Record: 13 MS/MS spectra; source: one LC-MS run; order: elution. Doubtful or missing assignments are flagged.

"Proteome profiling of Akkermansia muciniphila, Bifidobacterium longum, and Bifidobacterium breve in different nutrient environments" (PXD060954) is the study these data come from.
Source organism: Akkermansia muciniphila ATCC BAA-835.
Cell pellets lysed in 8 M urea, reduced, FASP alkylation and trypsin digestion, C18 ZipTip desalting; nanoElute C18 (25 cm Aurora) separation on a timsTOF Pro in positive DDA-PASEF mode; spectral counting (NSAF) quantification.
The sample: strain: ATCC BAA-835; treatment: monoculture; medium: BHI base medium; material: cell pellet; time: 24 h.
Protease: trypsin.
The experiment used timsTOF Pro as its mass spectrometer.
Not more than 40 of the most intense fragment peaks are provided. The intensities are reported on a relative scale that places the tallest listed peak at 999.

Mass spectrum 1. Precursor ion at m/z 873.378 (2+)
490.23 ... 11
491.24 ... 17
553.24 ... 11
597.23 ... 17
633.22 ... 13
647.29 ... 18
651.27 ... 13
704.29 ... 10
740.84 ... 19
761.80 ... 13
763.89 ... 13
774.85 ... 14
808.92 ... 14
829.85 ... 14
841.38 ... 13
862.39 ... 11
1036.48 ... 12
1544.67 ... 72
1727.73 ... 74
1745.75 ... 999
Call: NSPHTAEM(ox)VSADEWR (60%)
Precursor neutral mass: 1744.741 Da
Peak labels:
490.23 ... 11 = y(3)
491.24 ... 17 = ?
553.24 ... 11 = ?
597.23 ... 17 = ?
633.22 ... 13 = ?
647.29 ... 18 = ?
651.27 ... 13 = ?
704.29 ... 10 = ?
740.84 ... 19 = ?
761.80 ... 13 = ?
763.89 ... 13 = ?
774.85 ... 14 = ?
808.92 ... 14 = ?
829.85 ... 14 = ?
841.38 ... 13 = parent-CH4SO^2
862.39 ... 11 = y(7)
1036.48 ... 12 = ?
1544.67 ... 72 = y(13)
1727.73 ... 74 = ?
1745.75 ... 999 = parent

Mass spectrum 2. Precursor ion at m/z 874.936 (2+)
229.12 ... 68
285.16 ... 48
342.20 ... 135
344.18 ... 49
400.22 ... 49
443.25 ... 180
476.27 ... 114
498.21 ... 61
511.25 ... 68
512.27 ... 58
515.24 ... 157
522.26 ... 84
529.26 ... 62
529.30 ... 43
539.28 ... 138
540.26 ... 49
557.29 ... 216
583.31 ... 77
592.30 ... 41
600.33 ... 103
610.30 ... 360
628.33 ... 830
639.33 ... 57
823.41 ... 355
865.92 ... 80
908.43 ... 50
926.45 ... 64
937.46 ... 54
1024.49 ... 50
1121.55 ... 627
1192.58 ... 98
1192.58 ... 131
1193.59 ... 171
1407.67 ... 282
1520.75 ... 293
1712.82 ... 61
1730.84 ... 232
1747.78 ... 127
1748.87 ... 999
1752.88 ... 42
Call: VEITNAPSNPSYTEVK (99%)
Chemical formula: C76H121N19O28 | Explained intensity: 77% | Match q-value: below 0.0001 | Precursor neutral mass: 1747.857 Da
Peak labels:
229.12 ... 68 = b(2)
285.16 ... 48 = ?
342.20 ... 135 = b(3)
344.18 ... 49 = internal EIT
400.22 ... 49 = internal ITNA
443.25 ... 180 = b(4)
476.27 ... 114 = y(4)
498.21 ... 61 = ?
511.25 ... 68 = ?
512.27 ... 58 = ?
515.24 ... 157 = ?
522.26 ... 84 = ?
529.26 ... 62 = ?
529.30 ... 43 = a(5)
539.28 ... 138 = b(5)-H2O
540.26 ... 49 = b(5)-NH3
557.29 ... 216 = b(5)
583.31 ... 77 = ?
592.30 ... 41 = ?
600.33 ... 103 = a(6)
610.30 ... 360 = ?
628.33 ... 830 = b(6)
639.33 ... 57 = y(5)
823.41 ... 355 = y(7)
865.92 ... 80 = parent-H2O^2
908.43 ... 50 = b(9)-H2O
926.45 ... 64 = b(9)
937.46 ... 54 = y(8)
1024.49 ... 50 = y(9)
1121.55 ... 627 = y(10)
1192.58 ... 98 = ?
1192.58 ... 131 = y(11)
1193.59 ... 171 = y(11) M+1
1407.67 ... 282 = y(13)
1520.75 ... 293 = y(14)
1712.82 ... 61 = ?
1730.84 ... 232 = ?
1747.78 ... 127 = ?
1748.87 ... 999 = parent
1752.88 ... 42 = ?

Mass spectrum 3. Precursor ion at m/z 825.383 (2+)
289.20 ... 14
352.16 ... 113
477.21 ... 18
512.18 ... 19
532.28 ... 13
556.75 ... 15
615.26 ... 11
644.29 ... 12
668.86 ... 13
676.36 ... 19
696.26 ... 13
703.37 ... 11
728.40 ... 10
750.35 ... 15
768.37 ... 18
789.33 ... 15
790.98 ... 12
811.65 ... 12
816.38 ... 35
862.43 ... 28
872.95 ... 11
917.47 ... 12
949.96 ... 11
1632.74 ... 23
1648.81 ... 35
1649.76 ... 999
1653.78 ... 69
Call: DHVC(cam)YIADTTGELR (60%)
Precursor neutral mass: 1648.751 Da
Peak labels:
289.20 ... 14 = ?
352.16 ... 113 = b(3)
477.21 ... 18 = ?
512.18 ... 19 = ?
532.28 ... 13 = ?
556.75 ... 15 = ?
615.26 ... 11 = ?
644.29 ... 12 = ?
668.86 ... 13 = ?
676.36 ... 19 = y(6)
696.26 ... 13 = ?
703.37 ... 11 = ?
728.40 ... 10 = ?
750.35 ... 15 = ?
768.37 ... 18 = ?
789.33 ... 15 = ?
790.98 ... 12 = ?
811.65 ... 12 = ?
816.38 ... 35 = parent-H2O^2
862.43 ... 28 = y(8)
872.95 ... 11 = ?
917.47 ... 12 = ?
949.96 ... 11 = ?
1632.74 ... 23 = ?
1648.81 ... 35 = ?
1649.76 ... 999 = parent
1653.78 ... 69 = ?

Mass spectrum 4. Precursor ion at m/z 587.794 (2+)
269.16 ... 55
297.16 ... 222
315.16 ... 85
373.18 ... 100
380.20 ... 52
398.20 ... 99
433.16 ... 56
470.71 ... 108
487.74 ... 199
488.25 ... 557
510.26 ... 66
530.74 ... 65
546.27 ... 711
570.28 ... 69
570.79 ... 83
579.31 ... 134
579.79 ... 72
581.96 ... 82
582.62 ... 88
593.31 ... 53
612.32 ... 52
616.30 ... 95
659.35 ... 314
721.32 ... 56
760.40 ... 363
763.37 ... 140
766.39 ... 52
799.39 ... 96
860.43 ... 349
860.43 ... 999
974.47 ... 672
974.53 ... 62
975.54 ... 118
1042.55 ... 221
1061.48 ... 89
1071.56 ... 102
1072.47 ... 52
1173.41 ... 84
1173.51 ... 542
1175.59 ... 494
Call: LSNPFQPSER (99%)
Chemical formula: C51H79N15O17 | Explained intensity: 32% | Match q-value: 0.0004 | Precursor neutral mass: 1173.573 Da
Peak labels:
269.16 ... 55 = ?
297.16 ... 222 = b(3)-H2O
315.16 ... 85 = b(3)
373.18 ... 100 = y(3)-H2O
380.20 ... 52 = ?
398.20 ... 99 = ?
433.16 ... 56 = ?
470.71 ... 108 = ?
487.74 ... 199 = y(8)^2
488.25 ... 557 = y(4)
510.26 ... 66 = ?
530.74 ... 65 = ?
546.27 ... 711 = ?
570.28 ... 69 = ?
570.79 ... 83 = ?
579.31 ... 134 = ?
579.79 ... 72 = ?
581.96 ... 82 = ?
582.62 ... 88 = ?
593.31 ... 53 = ?
612.32 ... 52 = ?
616.30 ... 95 = y(5)
659.35 ... 314 = ?
721.32 ... 56 = ?
760.40 ... 363 = ?
763.37 ... 140 = y(6)
766.39 ... 52 = b(7)-H2O
799.39 ... 96 = ?
860.43 ... 349 = y(7)
860.43 ... 999 = ?
974.47 ... 672 = y(8)
974.53 ... 62 = ?
975.54 ... 118 = ?
1042.55 ... 221 = ?
1061.48 ... 89 = y(9)
1071.56 ... 102 = ?
1072.47 ... 52 = ?
1173.41 ... 84 = ?
1173.51 ... 542 = ?
1175.59 ... 494 = ?
Another precursor seems to contribute: NSLTTLPMGGGK (2+), giving y(6) 546.27, y(7) 659.35, y(8) 760.40, y(10) 974.53

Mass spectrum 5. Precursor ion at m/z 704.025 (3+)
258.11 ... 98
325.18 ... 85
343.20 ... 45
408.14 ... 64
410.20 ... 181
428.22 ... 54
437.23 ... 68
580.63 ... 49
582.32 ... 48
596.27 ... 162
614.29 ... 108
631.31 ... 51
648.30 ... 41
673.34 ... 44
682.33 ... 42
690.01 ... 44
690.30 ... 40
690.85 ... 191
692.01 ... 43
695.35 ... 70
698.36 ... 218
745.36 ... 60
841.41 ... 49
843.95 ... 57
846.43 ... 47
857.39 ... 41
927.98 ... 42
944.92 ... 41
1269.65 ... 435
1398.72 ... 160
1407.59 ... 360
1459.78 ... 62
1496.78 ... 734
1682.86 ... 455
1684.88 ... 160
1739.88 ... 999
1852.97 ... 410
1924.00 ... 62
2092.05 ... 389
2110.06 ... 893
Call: EGALGWVQPIADKPGHYSGK (90%)
Chemical formula: C96H144N26O28 | Explained intensity: 72% | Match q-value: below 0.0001 | Precursor neutral mass: 2109.053 Da
Peak labels:
258.11 ... 98 = b(3)
325.18 ... 85 = internal VQP
343.20 ... 45 = ?
408.14 ... 64 = ?
410.20 ... 181 = b(5)-H2O
428.22 ... 54 = b(5)
437.23 ... 68 = y(8)^2
580.63 ... 49 = ?
582.32 ... 48 = ?
596.27 ... 162 = ?
614.29 ... 108 = b(6)
631.31 ... 51 = ?
648.30 ... 41 = y(6)
673.34 ... 44 = ?
682.33 ... 42 = ?
690.01 ... 44 = ?
690.30 ... 40 = ?
690.85 ... 191 = y(13)-NH3^2
692.01 ... 43 = ?
695.35 ... 70 = b(7)-H2O
698.36 ... 218 = parent-NH3^3
745.36 ... 60 = y(7)
841.41 ... 49 = b(8)
843.95 ... 57 = ?
846.43 ... 47 = ?
857.39 ... 41 = ?
927.98 ... 42 = ?
944.92 ... 41 = ?
1269.65 ... 435 = y(12)
1398.72 ... 160 = ?
1407.59 ... 360 = ?
1459.78 ... 62 = ?
1496.78 ... 734 = y(14)
1682.86 ... 455 = y(15)
1684.88 ... 160 = ?
1739.88 ... 999 = y(16)
1852.97 ... 410 = y(17)
1924.00 ... 62 = y(18)
2092.05 ... 389 = ?
2110.06 ... 893 = parent

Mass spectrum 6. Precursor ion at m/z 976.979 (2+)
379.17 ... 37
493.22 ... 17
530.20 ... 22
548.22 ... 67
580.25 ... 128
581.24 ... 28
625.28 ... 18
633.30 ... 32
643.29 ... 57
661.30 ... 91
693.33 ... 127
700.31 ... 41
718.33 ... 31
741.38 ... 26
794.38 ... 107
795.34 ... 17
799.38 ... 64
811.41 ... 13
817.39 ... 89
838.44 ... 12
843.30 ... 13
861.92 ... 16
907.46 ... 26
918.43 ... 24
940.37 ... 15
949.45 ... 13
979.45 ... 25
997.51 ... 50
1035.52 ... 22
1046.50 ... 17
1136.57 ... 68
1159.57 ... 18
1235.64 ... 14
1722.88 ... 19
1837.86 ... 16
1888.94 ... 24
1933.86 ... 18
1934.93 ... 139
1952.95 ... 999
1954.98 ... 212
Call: TETTDLGVTQLTLSNGM(ox)R (99%)
Chemical formula: C79H137N23O32S | Explained intensity: 76% | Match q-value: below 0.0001 | Precursor neutral mass: 1951.943 Da
Peak labels:
379.17 ... 37 = y(3)
493.22 ... 17 = y(4)
530.20 ... 22 = b(5)-H2O
548.22 ... 67 = b(5)
580.25 ... 128 = y(5)
581.24 ... 28 = ?
625.28 ... 18 = ?
633.30 ... 32 = ?
643.29 ... 57 = b(6)-H2O
661.30 ... 91 = b(6)
693.33 ... 127 = y(6)
700.31 ... 41 = b(7)-H2O
718.33 ... 31 = b(7)
741.38 ... 26 = ?
794.38 ... 107 = y(7)
795.34 ... 17 = ?
799.38 ... 64 = b(8)-H2O
811.41 ... 13 = y(15)^2
817.39 ... 89 = b(8)
838.44 ... 12 = ?
843.30 ... 13 = ?
861.92 ... 16 = ?
907.46 ... 26 = y(8)
918.43 ... 24 = b(9)
940.37 ... 15 = ?
949.45 ... 13 = ?
979.45 ... 25 = ?
997.51 ... 50 = ?
1035.52 ... 22 = y(9)
1046.50 ... 17 = b(10)
1136.57 ... 68 = y(10)
1159.57 ... 18 = b(11)
1235.64 ... 14 = y(11)
1722.88 ... 19 = y(16)
1837.86 ... 16 = ?
1888.94 ... 24 = ?
1933.86 ... 18 = ?
1934.93 ... 139 = ?
1952.95 ... 999 = parent
1954.98 ... 212 = ?

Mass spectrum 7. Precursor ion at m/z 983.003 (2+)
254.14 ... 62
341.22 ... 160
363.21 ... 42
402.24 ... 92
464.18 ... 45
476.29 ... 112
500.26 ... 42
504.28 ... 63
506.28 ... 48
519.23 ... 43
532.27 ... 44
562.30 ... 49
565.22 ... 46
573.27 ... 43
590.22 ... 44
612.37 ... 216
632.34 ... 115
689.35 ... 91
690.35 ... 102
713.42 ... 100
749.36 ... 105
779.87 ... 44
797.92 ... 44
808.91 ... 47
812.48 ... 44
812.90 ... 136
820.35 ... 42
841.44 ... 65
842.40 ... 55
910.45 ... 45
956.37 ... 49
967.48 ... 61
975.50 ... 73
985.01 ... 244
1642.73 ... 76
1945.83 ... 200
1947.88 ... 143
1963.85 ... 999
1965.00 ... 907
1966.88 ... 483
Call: AAVVYGAGGYDEVTPLGPTK (90%)
Chemical formula: C89H137N21O29 | Explained intensity: 38% | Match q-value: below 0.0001 | Precursor neutral mass: 1963.991 Da
Peak labels:
254.14 ... 62 = ?
341.22 ... 160 = b(4)
363.21 ... 42 = ?
402.24 ... 92 = y(4)
464.18 ... 45 = ?
476.29 ... 112 = a(5)
500.26 ... 42 = ?
504.28 ... 63 = b(5)
506.28 ... 48 = ?
519.23 ... 43 = ?
532.27 ... 44 = ?
562.30 ... 49 = ?
565.22 ... 46 = ?
573.27 ... 43 = ?
590.22 ... 44 = ?
612.37 ... 216 = y(6)
632.34 ... 115 = b(7)
689.35 ... 91 = b(8)
690.35 ... 102 = ?
713.42 ... 100 = y(7)
749.36 ... 105 = ?
779.87 ... 44 = ?
797.92 ... 44 = ?
808.91 ... 47 = ?
812.48 ... 44 = y(8)
812.90 ... 136 = y(16)^2
820.35 ... 42 = ?
841.44 ... 65 = ?
842.40 ... 55 = ?
910.45 ... 45 = ?
956.37 ... 49 = ?
967.48 ... 61 = ?
975.50 ... 73 = ?
985.01 ... 244 = ?
1642.73 ... 76 = ?
1945.83 ... 200 = ?
1947.88 ... 143 = ?
1963.85 ... 999 = ?
1965.00 ... 907 = parent
1966.88 ... 483 = ?

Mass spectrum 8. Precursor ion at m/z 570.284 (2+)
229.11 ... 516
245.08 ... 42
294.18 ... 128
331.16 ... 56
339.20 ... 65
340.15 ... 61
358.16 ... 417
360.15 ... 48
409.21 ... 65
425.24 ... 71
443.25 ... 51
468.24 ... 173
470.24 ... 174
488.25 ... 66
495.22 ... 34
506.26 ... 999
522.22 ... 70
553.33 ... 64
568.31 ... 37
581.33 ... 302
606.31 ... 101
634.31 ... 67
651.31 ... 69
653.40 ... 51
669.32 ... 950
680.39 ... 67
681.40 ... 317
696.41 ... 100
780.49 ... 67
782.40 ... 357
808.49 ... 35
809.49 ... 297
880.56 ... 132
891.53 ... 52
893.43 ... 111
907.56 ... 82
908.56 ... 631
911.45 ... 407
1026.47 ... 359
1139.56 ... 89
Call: LDELYPDFK (99%)
Chemical formula: C54H78N10O17 | Explained intensity: 56% | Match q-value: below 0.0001 | Precursor neutral mass: 1138.553 Da
Peak labels:
229.11 ... 516 = ?
245.08 ... 42 = internal DE
294.18 ... 128 = y(2)
331.16 ... 56 = ?
339.20 ... 65 = ?
340.15 ... 61 = b(3)-H2O
358.16 ... 417 = b(3)
360.15 ... 48 = internal PDF
409.21 ... 65 = y(3)
425.24 ... 71 = ?
443.25 ... 51 = ?
468.24 ... 173 = ?
470.24 ... 174 = ?
488.25 ... 66 = y(4)-H2O
495.22 ... 34 = ?
506.26 ... 999 = y(4)
522.22 ... 70 = ?
553.33 ... 64 = ?
568.31 ... 37 = ?
581.33 ... 302 = ?
606.31 ... 101 = a(5)
634.31 ... 67 = b(5)
651.31 ... 69 = y(5)-H2O
653.40 ... 51 = ?
669.32 ... 950 = y(5)
680.39 ... 67 = ?
681.40 ... 317 = ?
696.41 ... 100 = ?
780.49 ... 67 = ?
782.40 ... 357 = y(6)
808.49 ... 35 = ?
809.49 ... 297 = ?
880.56 ... 132 = ?
891.53 ... 52 = ?
893.43 ... 111 = y(7)-H2O
907.56 ... 82 = ?
908.56 ... 631 = ?
911.45 ... 407 = y(7)
1026.47 ... 359 = y(8)
1139.56 ... 89 = parent

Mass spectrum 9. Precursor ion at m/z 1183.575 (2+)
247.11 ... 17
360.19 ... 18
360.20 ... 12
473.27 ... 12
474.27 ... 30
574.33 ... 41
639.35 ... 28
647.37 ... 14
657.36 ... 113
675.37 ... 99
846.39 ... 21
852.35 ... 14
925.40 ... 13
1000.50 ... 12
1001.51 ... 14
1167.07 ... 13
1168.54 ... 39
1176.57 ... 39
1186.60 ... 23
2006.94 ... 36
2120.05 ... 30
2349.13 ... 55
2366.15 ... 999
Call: M(ox)VILTTPNNPTGSVYSEEELR (90%)
Chemical formula: C101H164N26O37S | Explained intensity: 87% | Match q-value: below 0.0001 | Precursor neutral mass: 2365.135 Da
Peak labels:
247.11 ... 17 = b(2)
360.19 ... 18 = b(3)
360.20 ... 12 = ?
473.27 ... 12 = b(4)
474.27 ... 30 = ?
574.33 ... 41 = b(5)
639.35 ... 28 = ?
647.37 ... 14 = a(6)
657.36 ... 113 = b(6)-H2O
675.37 ... 99 = b(6)
846.39 ... 21 = y(15)^2
852.35 ... 14 = ?
925.40 ... 13 = ?
1000.50 ... 12 = b(9)
1001.51 ... 14 = b(9) M+1
1167.07 ... 13 = ?
1168.54 ... 39 = y(10)
1176.57 ... 39 = ?
1186.60 ... 23 = ?
2006.94 ... 36 = y(18)
2120.05 ... 30 = y(19)
2349.13 ... 55 = ?
2366.15 ... 999 = parent

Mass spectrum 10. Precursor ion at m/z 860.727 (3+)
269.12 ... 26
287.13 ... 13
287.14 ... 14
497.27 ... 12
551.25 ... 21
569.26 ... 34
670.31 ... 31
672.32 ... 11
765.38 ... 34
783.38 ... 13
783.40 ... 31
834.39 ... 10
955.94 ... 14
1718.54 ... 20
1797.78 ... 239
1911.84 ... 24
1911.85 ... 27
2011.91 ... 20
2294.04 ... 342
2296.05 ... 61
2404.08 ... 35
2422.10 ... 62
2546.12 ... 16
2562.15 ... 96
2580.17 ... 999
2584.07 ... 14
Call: ASQPNATLPGEENPEFHVWDADR (60%)
Precursor neutral mass: 2579.159 Da
Peak labels:
269.12 ... 26 = b(3)-H2O
287.13 ... 13 = b(3)
287.14 ... 14 = ?
497.27 ... 12 = internal PNATL
551.25 ... 21 = b(6)-H2O
569.26 ... 34 = b(6)
670.31 ... 31 = b(7)
672.32 ... 11 = ?
765.38 ... 34 = b(8)-H2O
783.38 ... 13 = ?
783.40 ... 31 = b(8)
834.39 ... 10 = ?
955.94 ... 14 = y(16)^2
1718.54 ... 20 = ?
1797.78 ... 239 = y(15)
1911.84 ... 24 = ?
1911.85 ... 27 = ?
2011.91 ... 20 = y(17)
2294.04 ... 342 = y(20)
2296.05 ... 61 = ?
2404.08 ... 35 = y(21)-H2O
2422.10 ... 62 = y(21)
2546.12 ... 16 = ?
2562.15 ... 96 = ?
2580.17 ... 999 = parent
2584.07 ... 14 = ?

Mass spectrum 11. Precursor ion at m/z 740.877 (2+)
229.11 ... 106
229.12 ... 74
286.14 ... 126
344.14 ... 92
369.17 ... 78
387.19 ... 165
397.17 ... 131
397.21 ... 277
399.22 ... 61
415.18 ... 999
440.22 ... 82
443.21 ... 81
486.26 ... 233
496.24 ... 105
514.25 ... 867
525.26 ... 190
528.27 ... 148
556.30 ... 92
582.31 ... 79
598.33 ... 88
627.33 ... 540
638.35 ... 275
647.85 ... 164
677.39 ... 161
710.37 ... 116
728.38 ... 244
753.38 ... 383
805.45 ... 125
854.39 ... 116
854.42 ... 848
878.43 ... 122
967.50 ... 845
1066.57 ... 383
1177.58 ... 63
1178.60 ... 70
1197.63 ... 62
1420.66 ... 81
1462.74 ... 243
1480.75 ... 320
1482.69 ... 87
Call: ADVEVLTDLQYSK (99%)
Chemical formula: C65H105N15O24 | Explained intensity: 80% | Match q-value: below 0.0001 | Precursor neutral mass: 1479.739 Da
Peak labels:
229.11 ... 106 = ?
229.12 ... 74 = ?
286.14 ... 126 = b(3)
344.14 ... 92 = internal DVE
369.17 ... 78 = ?
387.19 ... 165 = a(4)
397.17 ... 131 = b(4)-H2O
397.21 ... 277 = y(3)
399.22 ... 61 = ?
415.18 ... 999 = b(4)
440.22 ... 82 = ?
443.21 ... 81 = internal DVEV
486.26 ... 233 = a(5)
496.24 ... 105 = b(5)-H2O
514.25 ... 867 = b(5)
525.26 ... 190 = y(4)
528.27 ... 148 = ?
556.30 ... 92 = ?
582.31 ... 79 = ?
598.33 ... 88 = ?
627.33 ... 540 = b(6)
638.35 ... 275 = y(5)
647.85 ... 164 = y(11)^2
677.39 ... 161 = ?
710.37 ... 116 = b(7)-H2O
728.38 ... 244 = b(7)
753.38 ... 383 = y(6)
805.45 ... 125 = ?
854.39 ... 116 = ?
854.42 ... 848 = y(7)
878.43 ... 122 = ?
967.50 ... 845 = y(8)
1066.57 ... 383 = y(9)
1177.58 ... 63 = ?
1178.60 ... 70 = y(10)-NH3
1197.63 ... 62 = ?
1420.66 ... 81 = ?
1462.74 ... 243 = ?
1480.75 ... 320 = parent
1482.69 ... 87 = ?

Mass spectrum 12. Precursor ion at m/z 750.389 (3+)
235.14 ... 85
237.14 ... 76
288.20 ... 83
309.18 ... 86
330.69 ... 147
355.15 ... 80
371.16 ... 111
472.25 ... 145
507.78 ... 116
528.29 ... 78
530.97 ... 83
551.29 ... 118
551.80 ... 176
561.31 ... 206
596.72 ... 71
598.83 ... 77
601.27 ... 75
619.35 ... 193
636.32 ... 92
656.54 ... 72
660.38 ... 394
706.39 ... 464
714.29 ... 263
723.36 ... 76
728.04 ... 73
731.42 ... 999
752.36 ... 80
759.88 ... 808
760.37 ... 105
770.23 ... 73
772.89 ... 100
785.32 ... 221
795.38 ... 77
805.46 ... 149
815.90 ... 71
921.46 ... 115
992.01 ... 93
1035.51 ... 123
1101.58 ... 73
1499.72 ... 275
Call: HVVPQVAPDASLDDVSSLMLR (99%)
Chemical formula: C97H161N27O32S | Explained intensity: 62% | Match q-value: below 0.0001 | Precursor neutral mass: 2248.145 Da
Peak labels:
235.14 ... 85 = ?
237.14 ... 76 = b(2)
288.20 ... 83 = y(2)
309.18 ... 86 = ?
330.69 ... 147 = b(6)^2
355.15 ... 80 = ?
371.16 ... 111 = ?
472.25 ... 145 = b(9)^2
507.78 ... 116 = b(10)^2
528.29 ... 78 = ?
530.97 ... 83 = ?
551.29 ... 118 = b(11)^2
551.80 ... 176 = ?
561.31 ... 206 = b(5)
596.72 ... 71 = ?
598.83 ... 77 = b(12)-H2O^2
601.27 ... 75 = ?
619.35 ... 193 = y(5)
636.32 ... 92 = ?
656.54 ... 72 = ?
660.38 ... 394 = b(6)
706.39 ... 464 = y(6)
714.29 ... 263 = ?
723.36 ... 76 = ?
728.04 ... 73 = ?
731.42 ... 999 = b(7)
752.36 ... 80 = ?
759.88 ... 808 = y(14)^2
760.37 ... 105 = ?
770.23 ... 73 = ?
772.89 ... 100 = ?
785.32 ... 221 = ?
795.38 ... 77 = ?
805.46 ... 149 = y(7)
815.90 ... 71 = b(16)^2
921.46 ... 115 = ?
992.01 ... 93 = ?
1035.51 ... 123 = y(9)
1101.58 ... 73 = b(11)
1499.72 ... 275 = ?

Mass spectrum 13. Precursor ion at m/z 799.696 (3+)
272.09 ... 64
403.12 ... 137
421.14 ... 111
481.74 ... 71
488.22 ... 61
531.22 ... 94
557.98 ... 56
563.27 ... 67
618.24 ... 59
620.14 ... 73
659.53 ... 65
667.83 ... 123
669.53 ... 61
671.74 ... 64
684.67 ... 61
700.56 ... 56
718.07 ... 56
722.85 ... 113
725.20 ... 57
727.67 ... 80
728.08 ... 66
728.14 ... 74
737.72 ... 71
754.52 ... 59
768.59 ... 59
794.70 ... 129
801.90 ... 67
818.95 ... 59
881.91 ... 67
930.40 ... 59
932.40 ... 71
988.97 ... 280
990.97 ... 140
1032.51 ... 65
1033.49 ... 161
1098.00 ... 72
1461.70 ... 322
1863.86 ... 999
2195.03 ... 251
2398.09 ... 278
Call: DSMSITDWQPFQYLEQHGSK (90%)
Chemical formula: C106H153N27O35S | Explained intensity: 47% | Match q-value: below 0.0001 | Precursor neutral mass: 2396.066 Da
Peak labels:
272.09 ... 64 = ?
403.12 ... 137 = ?
421.14 ... 111 = b(4)
481.74 ... 71 = ?
488.22 ... 61 = ?
531.22 ... 94 = ?
557.98 ... 56 = ?
563.27 ... 67 = ?
618.24 ... 59 = ?
620.14 ... 73 = ?
659.53 ... 65 = ?
667.83 ... 123 = ?
669.53 ... 61 = ?
671.74 ... 64 = ?
684.67 ... 61 = ?
700.56 ... 56 = ?
718.07 ... 56 = ?
722.85 ... 113 = y(12)-NH3^2
725.20 ... 57 = ?
727.67 ... 80 = ?
728.08 ... 66 = ?
728.14 ... 74 = ?
737.72 ... 71 = ?
754.52 ... 59 = ?
768.59 ... 59 = ?
794.70 ... 129 = ?
801.90 ... 67 = ?
818.95 ... 59 = ?
881.91 ... 67 = y(14)^2
930.40 ... 59 = ?
932.40 ... 71 = ?
988.97 ... 280 = y(16)^2
990.97 ... 140 = ?
1032.51 ... 65 = y(17)^2
1033.49 ... 161 = ?
1098.00 ... 72 = y(18)^2
1461.70 ... 322 = y(12)
1863.86 ... 999 = y(15)
2195.03 ... 251 = y(18)
2398.09 ... 278 = ?